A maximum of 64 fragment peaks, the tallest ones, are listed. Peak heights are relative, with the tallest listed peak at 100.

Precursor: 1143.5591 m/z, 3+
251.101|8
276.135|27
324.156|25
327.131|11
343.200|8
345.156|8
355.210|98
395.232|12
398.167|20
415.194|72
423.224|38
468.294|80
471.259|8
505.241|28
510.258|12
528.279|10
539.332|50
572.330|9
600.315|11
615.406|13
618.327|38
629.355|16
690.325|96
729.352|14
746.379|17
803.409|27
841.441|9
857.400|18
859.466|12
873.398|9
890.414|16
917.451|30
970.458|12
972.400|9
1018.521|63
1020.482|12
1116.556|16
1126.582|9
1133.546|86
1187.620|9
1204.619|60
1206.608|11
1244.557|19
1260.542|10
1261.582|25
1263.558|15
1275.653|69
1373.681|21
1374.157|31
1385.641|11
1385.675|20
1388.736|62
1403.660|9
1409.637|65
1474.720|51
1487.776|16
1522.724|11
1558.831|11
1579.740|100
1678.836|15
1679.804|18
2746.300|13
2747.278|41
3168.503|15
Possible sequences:
* FQSAAIGALQEASEAYLVGLFEDTNLC(triox)AIHAK: highly likely
Theoretical neutral mass: 3427.6606 Da; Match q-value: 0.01; Protein's organism: Danio rerio; Order taken from the database: F1-Q2, S3-A5, G7-A8, Q10-E11, S13-A15, Y16-L17, F21-T24, H30-K32
Interpreted peaks:
b2 276.135
internal SAAI 343.200
b3-H2O 345.156
y3 355.210
y4 468.294
b5 505.241
y5 539.332
b6-H2O 600.315
b6 618.327
y6 690.325
b8-NH3 729.352
b8 746.379
y7 803.409
b9 859.466
y8 917.451
b11 1116.556
b12 1187.620
y11-H2O 1244.557
b14-H2O 1385.675
y12 1409.637
b15 1474.720
y13 1522.724
y14 1579.740
y15 1678.836

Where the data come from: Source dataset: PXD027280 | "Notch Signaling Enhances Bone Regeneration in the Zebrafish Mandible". Organism: Danio rerio. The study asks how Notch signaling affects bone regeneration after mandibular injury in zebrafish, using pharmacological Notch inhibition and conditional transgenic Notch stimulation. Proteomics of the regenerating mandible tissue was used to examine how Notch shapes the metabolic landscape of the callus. Sample details: material: regenerating mandible tissue. The sample was digested using trypsin. Spectrometer: Q Exactive HF. The peak lists were processed by MaxQuant, which moves fragments of known charge to their 1+ m/z.